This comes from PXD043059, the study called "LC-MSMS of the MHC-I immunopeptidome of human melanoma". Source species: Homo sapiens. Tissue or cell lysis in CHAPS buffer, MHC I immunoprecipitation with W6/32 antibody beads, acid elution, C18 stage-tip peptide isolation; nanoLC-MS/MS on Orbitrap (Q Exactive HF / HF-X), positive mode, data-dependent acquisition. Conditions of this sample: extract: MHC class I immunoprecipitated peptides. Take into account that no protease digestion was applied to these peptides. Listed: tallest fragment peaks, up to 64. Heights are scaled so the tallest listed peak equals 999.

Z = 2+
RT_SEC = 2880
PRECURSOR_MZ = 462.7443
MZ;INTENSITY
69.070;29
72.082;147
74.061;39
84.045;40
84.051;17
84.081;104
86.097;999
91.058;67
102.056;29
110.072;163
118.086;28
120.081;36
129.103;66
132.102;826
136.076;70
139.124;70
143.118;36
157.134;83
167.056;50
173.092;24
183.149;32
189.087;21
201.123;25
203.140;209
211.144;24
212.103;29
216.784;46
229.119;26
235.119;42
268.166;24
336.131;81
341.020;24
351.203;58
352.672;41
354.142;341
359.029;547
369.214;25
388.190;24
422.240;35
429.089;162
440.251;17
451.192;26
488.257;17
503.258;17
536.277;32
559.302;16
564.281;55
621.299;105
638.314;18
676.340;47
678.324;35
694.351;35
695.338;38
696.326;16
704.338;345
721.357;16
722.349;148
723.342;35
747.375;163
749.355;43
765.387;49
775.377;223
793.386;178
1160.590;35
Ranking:
  SEHPLGTAI	high, 99%
Modifications: none
Mass error: +3.0 ppm
From protein: Copper-transporting ATPase 1 (ATP7A, Q04656)
Position in protein: 1084-1092
Protein's organism: Homo sapiens
Observed mass: 923.474 Da
Peaks accounted for: 132.102 y1, 203.140 y2, 354.142 b3, 451.192 b4, 564.281 b5, 621.299 b6, 722.349 b7, 793.386 b8, 336.131 b3-H2O, 704.338 b7-H2O, 352.672 b7-H2O++, 775.377 b8-H2O, 388.190 b8-H2O++, 189.087 a2, 694.351 a7, 765.387 a8, 173.092 TA internal, 183.149 PL-CO internal, 211.144 PL internal, 235.119 HP internal, 268.166 PLG internal, 369.214 PLGT internal, 440.251 PLGTA internal, 74.061 imm(T), 84.045 imm(E-H2O), 86.097 imm(L/I), 102.056 imm(E), 110.072 imm(H)